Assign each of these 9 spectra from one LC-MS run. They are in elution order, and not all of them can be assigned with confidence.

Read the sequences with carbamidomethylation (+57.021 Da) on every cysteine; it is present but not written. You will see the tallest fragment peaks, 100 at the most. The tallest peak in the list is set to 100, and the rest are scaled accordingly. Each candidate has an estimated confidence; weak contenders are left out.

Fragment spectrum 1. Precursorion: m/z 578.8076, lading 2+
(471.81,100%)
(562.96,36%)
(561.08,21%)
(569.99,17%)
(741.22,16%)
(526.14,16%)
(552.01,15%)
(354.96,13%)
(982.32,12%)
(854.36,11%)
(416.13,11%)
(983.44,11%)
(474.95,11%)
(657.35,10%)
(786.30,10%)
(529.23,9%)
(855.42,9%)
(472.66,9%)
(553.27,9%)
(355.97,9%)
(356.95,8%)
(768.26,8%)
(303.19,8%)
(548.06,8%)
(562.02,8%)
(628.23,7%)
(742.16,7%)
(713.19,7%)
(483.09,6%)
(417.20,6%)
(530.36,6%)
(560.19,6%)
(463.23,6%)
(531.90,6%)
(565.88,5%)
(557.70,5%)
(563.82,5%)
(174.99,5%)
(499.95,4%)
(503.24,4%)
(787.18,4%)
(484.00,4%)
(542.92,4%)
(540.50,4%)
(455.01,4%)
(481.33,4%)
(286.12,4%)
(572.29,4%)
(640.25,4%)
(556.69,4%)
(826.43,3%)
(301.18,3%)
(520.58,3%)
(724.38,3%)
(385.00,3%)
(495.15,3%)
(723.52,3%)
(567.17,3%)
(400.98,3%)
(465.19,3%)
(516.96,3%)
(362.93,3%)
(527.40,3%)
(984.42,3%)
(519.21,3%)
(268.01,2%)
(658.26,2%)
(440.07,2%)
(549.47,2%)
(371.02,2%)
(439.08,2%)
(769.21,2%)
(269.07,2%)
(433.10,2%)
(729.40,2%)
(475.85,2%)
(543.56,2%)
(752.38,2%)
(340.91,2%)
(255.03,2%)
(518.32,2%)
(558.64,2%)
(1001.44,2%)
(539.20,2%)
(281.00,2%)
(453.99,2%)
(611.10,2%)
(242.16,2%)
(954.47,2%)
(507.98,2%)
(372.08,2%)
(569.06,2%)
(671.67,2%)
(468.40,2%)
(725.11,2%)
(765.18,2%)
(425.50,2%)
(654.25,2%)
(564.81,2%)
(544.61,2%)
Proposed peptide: [Acetyl]-GDREQLLQR, probable
Modifications: acetylation on the N-terminus; Backbone bonds with an ion: 7 of 8; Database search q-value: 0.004; Observed mass: 1155.601 Da; Residues the ladder does not order: G1-D2
Ion assignments: y1 = 174.99, y2-NH3 = 286.12, y2 = 303.19, b3 = 371.02, y3 = 416.13, y7^2 = 471.81, b4-NH3 = 483.09, y4 = 529.23, p-H2O^2 = 569.99, b5 = 628.23, y5-NH3 = 640.25, y5 = 657.35, y5 isotope = 658.26, b6 = 741.22, b6 isotope = 742.16, y6-H2O = 768.26, y6-H2O isotope = 769.21, y6 = 786.30, y6 isotope = 787.18, b7 = 854.36, b8 = 982.32

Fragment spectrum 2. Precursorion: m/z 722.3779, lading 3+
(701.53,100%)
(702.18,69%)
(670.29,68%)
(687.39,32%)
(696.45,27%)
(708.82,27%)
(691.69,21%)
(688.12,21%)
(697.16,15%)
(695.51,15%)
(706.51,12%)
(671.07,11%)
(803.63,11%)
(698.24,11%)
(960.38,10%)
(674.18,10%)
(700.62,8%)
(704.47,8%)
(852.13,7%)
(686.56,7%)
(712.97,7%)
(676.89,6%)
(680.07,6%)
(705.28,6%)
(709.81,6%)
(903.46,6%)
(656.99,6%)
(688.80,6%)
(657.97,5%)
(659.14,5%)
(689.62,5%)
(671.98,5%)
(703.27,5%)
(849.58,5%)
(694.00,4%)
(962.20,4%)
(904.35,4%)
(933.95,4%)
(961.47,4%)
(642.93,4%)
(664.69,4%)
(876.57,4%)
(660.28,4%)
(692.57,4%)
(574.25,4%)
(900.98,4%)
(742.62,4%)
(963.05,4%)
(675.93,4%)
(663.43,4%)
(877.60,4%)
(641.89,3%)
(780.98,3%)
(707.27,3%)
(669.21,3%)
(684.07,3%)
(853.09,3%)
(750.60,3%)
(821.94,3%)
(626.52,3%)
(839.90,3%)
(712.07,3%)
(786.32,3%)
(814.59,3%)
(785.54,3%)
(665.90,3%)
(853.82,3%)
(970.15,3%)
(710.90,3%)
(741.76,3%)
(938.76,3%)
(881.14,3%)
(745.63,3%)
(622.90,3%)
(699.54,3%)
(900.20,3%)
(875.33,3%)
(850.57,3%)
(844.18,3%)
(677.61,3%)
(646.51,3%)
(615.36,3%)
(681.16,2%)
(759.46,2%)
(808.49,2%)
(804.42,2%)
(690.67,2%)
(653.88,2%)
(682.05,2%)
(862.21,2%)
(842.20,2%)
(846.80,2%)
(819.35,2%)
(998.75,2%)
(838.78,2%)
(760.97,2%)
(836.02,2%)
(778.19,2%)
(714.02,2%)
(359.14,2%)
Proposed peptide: not identified
Observed mass: 2164.112 Da

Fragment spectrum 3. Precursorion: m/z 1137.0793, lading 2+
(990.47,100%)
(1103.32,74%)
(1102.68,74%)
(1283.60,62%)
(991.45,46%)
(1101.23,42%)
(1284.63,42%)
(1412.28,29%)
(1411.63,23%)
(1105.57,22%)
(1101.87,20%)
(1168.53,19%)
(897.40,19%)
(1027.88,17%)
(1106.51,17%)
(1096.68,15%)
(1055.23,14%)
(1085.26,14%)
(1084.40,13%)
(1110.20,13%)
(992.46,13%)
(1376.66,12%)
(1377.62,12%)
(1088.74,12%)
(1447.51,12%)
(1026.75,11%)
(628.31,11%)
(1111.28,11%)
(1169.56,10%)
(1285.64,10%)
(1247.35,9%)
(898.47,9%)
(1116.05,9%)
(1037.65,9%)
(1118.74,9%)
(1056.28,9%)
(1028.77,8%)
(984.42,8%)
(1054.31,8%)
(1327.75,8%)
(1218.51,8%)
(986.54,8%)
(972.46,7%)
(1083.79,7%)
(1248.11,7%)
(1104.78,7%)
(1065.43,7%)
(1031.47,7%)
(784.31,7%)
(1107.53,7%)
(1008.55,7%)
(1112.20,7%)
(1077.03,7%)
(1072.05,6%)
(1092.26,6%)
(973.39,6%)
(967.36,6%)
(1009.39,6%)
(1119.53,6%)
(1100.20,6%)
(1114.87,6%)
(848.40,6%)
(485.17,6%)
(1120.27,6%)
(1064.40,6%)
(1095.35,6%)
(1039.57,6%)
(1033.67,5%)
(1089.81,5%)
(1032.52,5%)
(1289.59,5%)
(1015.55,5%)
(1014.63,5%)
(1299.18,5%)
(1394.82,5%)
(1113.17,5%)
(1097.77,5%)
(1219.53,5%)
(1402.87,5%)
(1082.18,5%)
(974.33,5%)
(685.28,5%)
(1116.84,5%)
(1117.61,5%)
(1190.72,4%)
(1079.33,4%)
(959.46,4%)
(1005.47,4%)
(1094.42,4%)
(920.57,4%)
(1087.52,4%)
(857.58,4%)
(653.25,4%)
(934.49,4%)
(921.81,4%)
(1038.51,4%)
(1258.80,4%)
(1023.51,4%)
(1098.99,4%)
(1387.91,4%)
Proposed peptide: LMLSDSHISAIDPGTFNDLVK, probable
Modifications: none; Backbone bonds with an ion: 6 of 20; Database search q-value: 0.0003; Observed mass: 2272.144 Da; Residues the ladder does not order: L1-H7, P13-K21
Ion assignments: b7 = 784.31, b8 = 897.40, b8 isotope = 898.47, y9-H2O = 972.46, b9 = 984.42, y9 = 990.47, y9 isotope = 991.45, y10-H2O = 1087.52, y10 = 1105.57, y10 isotope = 1106.51, b11 = 1168.53, b11 isotope = 1169.56, y11 = 1218.51, y11 isotope = 1219.53, b12 = 1283.60, b12 isotope = 1284.63, y12 = 1289.59, y13 = 1376.66, y13 isotope = 1377.62

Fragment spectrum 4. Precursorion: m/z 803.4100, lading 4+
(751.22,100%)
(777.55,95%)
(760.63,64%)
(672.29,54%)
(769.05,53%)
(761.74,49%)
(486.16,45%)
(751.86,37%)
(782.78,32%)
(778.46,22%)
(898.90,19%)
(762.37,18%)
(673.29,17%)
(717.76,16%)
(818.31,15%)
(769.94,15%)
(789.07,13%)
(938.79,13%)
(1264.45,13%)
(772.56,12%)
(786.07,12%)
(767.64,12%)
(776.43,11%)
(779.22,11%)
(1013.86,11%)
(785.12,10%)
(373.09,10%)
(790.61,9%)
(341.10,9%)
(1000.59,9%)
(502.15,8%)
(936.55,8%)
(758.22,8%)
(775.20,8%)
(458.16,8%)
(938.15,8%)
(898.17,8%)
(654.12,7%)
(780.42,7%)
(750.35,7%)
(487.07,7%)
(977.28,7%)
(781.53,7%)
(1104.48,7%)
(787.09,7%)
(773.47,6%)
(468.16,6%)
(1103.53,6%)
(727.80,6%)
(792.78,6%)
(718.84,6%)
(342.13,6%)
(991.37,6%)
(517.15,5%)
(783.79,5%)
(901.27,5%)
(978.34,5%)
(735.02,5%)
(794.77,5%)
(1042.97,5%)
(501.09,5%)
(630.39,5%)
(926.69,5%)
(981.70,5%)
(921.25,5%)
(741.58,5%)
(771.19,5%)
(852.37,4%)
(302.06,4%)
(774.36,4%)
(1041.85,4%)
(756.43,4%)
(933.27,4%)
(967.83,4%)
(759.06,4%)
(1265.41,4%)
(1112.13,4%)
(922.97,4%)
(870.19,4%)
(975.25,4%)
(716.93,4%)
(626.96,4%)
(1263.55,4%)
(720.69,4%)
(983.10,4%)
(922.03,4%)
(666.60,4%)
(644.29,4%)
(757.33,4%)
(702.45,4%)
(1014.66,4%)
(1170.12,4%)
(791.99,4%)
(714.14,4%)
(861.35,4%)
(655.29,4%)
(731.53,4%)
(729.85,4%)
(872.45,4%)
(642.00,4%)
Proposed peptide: no reliable match
Observed mass: 3209.611 Da

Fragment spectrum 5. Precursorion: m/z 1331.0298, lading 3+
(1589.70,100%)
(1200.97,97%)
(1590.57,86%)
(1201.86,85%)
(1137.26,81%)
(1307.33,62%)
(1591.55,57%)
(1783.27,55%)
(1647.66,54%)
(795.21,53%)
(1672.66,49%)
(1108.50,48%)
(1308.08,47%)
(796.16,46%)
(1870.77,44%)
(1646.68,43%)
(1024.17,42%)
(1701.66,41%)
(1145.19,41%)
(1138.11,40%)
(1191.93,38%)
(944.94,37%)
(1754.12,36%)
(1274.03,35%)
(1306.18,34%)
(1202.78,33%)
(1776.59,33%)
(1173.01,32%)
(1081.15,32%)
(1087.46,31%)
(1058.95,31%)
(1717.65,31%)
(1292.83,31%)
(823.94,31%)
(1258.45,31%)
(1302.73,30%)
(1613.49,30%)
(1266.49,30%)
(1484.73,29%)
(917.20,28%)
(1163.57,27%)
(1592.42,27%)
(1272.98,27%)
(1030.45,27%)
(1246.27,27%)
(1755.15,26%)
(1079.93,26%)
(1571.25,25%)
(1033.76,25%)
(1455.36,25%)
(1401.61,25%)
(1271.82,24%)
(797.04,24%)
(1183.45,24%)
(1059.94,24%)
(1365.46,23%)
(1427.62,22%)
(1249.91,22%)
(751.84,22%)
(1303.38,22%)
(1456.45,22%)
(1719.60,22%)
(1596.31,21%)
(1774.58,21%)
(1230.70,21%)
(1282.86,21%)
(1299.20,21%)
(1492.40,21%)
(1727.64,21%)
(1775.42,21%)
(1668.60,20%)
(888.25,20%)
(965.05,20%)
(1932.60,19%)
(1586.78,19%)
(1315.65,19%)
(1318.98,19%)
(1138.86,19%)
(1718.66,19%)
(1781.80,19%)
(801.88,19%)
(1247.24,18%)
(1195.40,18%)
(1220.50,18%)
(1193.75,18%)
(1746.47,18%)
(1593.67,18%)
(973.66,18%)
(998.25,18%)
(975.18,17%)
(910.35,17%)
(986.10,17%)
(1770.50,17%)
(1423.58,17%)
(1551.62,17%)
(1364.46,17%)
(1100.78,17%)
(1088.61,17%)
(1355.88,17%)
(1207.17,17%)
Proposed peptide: unidentified
Observed mass: 3990.068 Da

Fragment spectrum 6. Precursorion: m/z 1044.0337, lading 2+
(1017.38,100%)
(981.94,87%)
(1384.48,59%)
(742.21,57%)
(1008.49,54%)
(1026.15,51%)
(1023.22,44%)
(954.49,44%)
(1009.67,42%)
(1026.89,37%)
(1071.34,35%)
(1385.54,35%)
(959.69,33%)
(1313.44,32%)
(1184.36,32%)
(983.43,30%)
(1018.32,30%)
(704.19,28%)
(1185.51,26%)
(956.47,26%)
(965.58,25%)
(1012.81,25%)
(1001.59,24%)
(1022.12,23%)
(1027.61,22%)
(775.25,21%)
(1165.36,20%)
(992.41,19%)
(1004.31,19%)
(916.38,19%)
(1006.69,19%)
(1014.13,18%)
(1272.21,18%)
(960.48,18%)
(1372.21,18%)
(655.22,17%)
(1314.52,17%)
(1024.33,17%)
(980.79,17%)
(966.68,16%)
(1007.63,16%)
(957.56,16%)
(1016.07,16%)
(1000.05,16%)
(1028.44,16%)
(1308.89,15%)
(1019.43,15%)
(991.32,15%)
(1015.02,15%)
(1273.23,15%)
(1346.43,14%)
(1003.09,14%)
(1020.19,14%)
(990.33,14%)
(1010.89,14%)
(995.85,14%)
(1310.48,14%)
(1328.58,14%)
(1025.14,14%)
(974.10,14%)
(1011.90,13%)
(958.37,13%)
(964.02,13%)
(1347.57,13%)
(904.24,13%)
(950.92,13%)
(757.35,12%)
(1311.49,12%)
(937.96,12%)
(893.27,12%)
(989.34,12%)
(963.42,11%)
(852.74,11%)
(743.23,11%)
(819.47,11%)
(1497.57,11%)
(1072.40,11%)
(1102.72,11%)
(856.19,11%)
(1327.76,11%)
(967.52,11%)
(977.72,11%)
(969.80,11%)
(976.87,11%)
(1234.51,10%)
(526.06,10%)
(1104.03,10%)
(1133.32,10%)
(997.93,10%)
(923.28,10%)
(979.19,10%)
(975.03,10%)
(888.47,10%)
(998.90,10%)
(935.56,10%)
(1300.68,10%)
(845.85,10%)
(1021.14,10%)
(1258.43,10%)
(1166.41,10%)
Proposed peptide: unassigned
Observed mass: 2086.053 Da

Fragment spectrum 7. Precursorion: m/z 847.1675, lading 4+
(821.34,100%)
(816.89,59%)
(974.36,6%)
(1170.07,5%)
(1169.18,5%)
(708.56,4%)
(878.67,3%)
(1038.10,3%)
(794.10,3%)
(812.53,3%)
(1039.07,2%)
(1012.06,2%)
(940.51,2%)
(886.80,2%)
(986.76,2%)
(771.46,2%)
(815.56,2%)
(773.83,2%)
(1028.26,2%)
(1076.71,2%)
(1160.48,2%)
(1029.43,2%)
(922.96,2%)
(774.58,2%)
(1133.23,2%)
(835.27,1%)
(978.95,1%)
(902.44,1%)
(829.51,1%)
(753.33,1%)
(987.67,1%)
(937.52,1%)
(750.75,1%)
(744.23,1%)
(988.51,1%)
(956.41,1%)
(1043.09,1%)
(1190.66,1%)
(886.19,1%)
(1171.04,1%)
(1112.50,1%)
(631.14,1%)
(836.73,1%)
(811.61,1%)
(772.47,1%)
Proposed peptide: unassigned
Observed mass: 3384.641 Da

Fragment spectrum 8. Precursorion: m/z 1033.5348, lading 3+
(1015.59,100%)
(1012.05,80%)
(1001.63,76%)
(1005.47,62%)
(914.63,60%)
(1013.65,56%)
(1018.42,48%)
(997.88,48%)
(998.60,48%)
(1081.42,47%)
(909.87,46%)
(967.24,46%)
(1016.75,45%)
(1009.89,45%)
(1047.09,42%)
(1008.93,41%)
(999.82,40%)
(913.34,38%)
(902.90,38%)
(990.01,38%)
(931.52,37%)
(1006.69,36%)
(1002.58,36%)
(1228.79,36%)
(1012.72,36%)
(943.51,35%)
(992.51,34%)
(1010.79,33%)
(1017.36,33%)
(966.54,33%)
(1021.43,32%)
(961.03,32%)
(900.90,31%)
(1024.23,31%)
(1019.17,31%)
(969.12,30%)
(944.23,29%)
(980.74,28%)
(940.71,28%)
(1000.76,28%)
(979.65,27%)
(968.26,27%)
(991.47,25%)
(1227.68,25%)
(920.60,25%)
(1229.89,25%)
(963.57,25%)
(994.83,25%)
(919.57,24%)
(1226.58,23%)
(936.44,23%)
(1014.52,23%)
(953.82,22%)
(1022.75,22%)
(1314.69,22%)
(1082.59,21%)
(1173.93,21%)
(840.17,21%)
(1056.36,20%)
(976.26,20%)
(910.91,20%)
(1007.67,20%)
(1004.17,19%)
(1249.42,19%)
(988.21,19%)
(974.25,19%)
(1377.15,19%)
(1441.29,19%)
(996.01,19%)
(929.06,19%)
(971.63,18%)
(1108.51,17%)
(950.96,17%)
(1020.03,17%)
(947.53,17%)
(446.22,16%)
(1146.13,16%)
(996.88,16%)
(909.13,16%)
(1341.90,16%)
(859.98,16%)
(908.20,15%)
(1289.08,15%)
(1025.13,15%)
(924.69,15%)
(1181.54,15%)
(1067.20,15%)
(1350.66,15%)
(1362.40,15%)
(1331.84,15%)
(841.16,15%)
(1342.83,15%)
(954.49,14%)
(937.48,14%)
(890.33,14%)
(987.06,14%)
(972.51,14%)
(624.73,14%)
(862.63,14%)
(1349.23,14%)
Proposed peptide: TVPPEPGAPVDFQLLTQQVIQCAYDIAK, possible
Observed mass: 3097.583 Da
Ion assignments: y4 = 446.22, b19^2 = 1009.89, y9 = 1081.42, y9 isotope = 1082.59

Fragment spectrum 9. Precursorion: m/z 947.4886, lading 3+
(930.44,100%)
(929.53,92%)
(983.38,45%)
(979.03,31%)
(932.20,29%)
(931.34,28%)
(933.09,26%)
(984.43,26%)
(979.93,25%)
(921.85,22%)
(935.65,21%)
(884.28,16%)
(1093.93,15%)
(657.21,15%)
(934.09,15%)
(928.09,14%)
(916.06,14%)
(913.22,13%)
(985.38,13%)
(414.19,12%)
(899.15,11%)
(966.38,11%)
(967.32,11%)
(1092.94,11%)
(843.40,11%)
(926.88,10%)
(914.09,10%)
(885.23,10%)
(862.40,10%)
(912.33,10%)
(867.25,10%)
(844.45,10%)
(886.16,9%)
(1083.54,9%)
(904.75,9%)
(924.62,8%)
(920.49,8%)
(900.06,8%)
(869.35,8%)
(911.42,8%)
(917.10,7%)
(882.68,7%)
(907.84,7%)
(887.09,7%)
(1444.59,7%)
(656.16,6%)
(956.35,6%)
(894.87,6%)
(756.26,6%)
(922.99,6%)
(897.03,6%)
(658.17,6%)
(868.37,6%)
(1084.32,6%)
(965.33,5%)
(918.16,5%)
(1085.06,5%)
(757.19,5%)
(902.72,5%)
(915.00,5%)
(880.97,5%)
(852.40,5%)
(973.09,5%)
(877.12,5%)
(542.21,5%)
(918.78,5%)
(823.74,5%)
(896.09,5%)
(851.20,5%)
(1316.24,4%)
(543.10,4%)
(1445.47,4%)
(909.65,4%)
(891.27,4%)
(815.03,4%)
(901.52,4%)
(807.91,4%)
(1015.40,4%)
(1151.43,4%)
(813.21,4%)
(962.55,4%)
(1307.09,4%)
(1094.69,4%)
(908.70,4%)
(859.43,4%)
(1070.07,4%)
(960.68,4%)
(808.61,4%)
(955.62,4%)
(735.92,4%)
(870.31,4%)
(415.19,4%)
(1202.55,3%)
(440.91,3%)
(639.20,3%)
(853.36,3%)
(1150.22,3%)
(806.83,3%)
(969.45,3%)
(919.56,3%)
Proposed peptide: unassigned
Observed mass: 2839.444 Da

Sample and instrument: The peptides come from proteins digested with trypsin. The peptide ions were fragmented by CID. Fragment m/z values are accurate only to about 0.5.